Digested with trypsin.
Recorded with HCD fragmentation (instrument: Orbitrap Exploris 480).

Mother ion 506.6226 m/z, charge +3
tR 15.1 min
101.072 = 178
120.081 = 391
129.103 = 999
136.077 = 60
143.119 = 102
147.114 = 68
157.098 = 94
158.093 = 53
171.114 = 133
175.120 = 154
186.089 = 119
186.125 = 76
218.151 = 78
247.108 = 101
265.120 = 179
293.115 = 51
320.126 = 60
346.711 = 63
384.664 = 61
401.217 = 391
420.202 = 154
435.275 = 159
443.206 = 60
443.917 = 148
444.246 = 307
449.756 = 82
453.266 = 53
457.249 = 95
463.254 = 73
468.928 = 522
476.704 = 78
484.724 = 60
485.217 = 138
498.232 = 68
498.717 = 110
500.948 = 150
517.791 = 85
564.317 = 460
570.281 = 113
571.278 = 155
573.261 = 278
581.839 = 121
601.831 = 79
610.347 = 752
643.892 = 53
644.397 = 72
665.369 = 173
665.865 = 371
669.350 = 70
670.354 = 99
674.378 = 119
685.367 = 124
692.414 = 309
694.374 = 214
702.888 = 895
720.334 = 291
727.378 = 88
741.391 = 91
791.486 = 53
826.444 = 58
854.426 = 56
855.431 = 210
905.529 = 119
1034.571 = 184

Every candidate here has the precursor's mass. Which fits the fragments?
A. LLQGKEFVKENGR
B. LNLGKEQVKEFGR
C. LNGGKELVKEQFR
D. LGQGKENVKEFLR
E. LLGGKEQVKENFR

Pick D, LGQGKENVKEFLR.

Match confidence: very high
Marked peaks:
- y12^2, 702.888
- y10^2, 610.347
- y12^3, 468.928
- y4, 564.317
- Imm-F, 120.081
- y11-NH3^2, 665.865
- y5, 692.414
- y12-NH3^2, 694.374
- y8, 1034.571
- Imm-Q, 101.072
- y11-H2O^2, 665.369
- y3, 435.275
- y1, 175.120
- parent-NH3^3, 500.948
- b2, 171.114
- y9^2, 581.839
- y7, 905.529
- int. GQ, 186.089
- y11^2, 674.378
- a2, 143.119
- b7, 727.378
- y8^2, 517.791
- y10-NH3^2, 601.831
- int. GK, 186.125
- y5^2, 346.711
- b8, 826.444
- y1-NH3, 158.093
- y6, 791.486
- y7^2, 453.266